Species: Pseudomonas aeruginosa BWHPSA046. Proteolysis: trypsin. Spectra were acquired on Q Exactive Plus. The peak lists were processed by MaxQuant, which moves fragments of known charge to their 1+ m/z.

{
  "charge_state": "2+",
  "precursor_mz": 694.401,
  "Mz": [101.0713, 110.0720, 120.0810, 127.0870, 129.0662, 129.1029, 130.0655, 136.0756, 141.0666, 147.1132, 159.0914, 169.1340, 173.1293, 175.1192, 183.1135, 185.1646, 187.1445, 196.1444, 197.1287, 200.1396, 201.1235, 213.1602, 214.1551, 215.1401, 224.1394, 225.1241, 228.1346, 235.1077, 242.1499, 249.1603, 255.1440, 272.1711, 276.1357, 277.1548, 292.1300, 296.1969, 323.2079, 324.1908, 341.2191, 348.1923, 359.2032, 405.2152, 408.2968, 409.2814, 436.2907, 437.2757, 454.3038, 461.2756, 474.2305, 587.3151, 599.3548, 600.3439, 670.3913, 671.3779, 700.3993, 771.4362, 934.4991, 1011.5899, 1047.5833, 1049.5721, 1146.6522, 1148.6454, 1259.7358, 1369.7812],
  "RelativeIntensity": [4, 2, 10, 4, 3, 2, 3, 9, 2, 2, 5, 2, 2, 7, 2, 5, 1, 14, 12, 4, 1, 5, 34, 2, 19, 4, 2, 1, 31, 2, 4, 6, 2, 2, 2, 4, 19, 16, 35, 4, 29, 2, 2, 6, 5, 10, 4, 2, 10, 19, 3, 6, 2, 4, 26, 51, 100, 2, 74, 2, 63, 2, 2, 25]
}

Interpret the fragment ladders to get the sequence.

The precursor ion (m/z 694.401, charge 2+) has a neutral mass of 1386.787 Da.

Here is the y series, read from the C-terminus and starting from water plus a proton (19.018):
y1 175.1192: +156.1014 = R
y2 272.1711: +97.0519 = P
y3 359.2032: +87.0321 = S
y4 474.2305: +115.0273 = D
y5 587.3151: +113.0846 = L/I
y6 700.3993: +113.0842 = L/I
y7 771.4362: +71.0369 = A
y8 934.4991: +163.0629 = Y
y9 1047.5833: +113.0842 = L/I
y10 1146.6522: +99.0689 = V
y11 1259.7358: +113.0836 = L/I
Interval from the last y ion to the full peptide (MH+): 128.06 = Q

Series: b; read from: N-terminus; start: a proton (1.007):
b2 242.1499: +241.1426 = a gap that fits L/I + Q (order open)
b3 341.2191: +99.0692 = V
b4 454.3038: +113.0847 = L/I

Result: QLVIYALLDSPR, 1386.787 Da (calculated). These steps cannot tell L from I.

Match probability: 0.99
Annotation: y8 934.4991; y9 1047.5833; y10 1146.6522; y7 771.4362; b3 341.2191; a2 214.1551; b2 242.1499; y3 359.2032; y6 700.3993; y5 587.3151; b2-H2O 224.1394; b3-H2O 323.2079; b3-NH3 324.1908; b4-NH3 437.2757; y4 474.2305; Y immonium 136.0756; y1 175.1192; b5-NH3 600.3439; y2 272.1711; b4-H2O 436.2907; int(LV-CO) 185.1646; int(LV) 213.1602; a1 101.0713; b2-NH3 225.1241; y2-NH3 255.1440; b4 454.3038; int(IYA) 348.1923; b6-NH3 671.3779; b5-H2O 599.3548; int(IY-CO) 249.1603; int(IY) 277.1548; b9-H2O 1011.5899; int(IYAL) 461.2756; b6-H2O 670.3913; y11 1259.7358; int(YA) 235.1077